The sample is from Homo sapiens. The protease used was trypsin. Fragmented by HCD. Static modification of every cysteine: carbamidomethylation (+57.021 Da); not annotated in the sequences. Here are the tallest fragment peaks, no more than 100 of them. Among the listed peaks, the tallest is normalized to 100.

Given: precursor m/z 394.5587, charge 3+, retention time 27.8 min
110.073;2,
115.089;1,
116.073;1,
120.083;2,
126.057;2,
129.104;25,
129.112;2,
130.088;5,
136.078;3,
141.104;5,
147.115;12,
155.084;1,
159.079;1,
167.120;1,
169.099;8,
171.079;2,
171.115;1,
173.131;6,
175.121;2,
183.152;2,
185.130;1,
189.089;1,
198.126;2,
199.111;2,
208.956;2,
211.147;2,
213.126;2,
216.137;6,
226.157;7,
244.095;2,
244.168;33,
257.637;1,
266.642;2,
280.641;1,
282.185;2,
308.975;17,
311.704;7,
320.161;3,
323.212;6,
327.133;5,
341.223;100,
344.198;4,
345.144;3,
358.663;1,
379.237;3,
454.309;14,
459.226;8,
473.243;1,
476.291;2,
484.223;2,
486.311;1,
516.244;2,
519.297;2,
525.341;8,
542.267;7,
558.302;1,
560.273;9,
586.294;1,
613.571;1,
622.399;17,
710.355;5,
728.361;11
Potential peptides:
* SKQDTPALPPK [confident]
Modifications: none
Elemental formula: C52H88N14O17
Theoretical neutral mass: 1180.6452 Da
Share of listed intensity explained: 84%
Cleavages seen: 9 of 10
Observed mass: 1180.654 Da
Order not fixed by the main ion series: S1-K2
Fragment matches:
  147.115 y1
  244.168 y2
  341.223 y3
  171.115 y3^2+
  454.309 y4
  525.341 y5
  622.399 y6
  311.704 y6^2+
  216.137 b2
  344.198 b3
  459.226 b4
  560.273 b5
  280.641 b5^2+
  728.361 b7
  129.104 y1-H2O
  130.088 y1-NH3
  226.157 y2-H2O
  323.212 y3-H2O
  198.126 b2-H2O
  199.111 b2-NH3
  542.267 b5-H2O
  320.161 b6-H2O^2+
  710.355 b7-H2O
  141.104 internal-PA-CO
  169.099 internal-PA
  183.152 internal-LP-CO
  185.130 internal-AL
  211.147 internal-LP
  244.095 internal-QD
  282.185 internal-PAL
  327.133 internal-QDT-H2O
  345.144 internal-QDT
  379.237 internal-PALP
  473.243 internal-KQDT
  476.291 internal-PALPP